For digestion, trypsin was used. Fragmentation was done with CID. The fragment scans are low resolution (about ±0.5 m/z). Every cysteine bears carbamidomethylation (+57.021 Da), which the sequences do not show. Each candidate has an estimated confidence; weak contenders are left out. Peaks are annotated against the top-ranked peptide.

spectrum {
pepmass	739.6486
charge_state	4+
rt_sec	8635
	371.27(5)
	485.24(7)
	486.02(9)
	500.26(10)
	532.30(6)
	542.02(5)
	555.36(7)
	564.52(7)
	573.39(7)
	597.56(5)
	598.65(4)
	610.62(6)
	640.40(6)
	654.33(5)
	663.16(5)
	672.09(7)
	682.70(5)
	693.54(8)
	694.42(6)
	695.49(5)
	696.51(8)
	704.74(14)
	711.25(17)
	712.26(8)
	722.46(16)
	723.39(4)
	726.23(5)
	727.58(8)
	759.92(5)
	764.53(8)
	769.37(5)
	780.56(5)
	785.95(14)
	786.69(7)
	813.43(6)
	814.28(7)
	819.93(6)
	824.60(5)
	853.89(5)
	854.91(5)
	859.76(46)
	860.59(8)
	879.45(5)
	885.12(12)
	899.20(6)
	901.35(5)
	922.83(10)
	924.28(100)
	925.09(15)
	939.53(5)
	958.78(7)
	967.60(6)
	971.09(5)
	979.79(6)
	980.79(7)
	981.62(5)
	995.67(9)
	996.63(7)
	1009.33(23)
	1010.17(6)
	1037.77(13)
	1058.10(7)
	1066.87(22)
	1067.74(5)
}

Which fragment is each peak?
y4	486.02
y14^2	785.95
y15^2	859.76
y16^2	924.28
y18^2	1009.33
y19^2	1066.87
b3	371.27
b4	500.26
b6	711.25
b8	939.53
b12^2	693.54
b18^2	1037.77
y13-H2O^2	727.58
b6 13C	712.26

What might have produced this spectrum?
KLEEPNIDGIEFVEFLISPNKGEPLK
Reliability: almost certain

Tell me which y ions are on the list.
y4, y14, y15, y16, y18 and y19.

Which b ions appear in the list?
b3, b4, b6, b8, b12 and b18.

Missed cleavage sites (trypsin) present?
missed=2; after K1 and K21.

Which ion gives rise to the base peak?
Peak at m/z 924.28, assigned y16^2: the last 16 residues (EFVEFLISPNKGEPLK), charge 2+.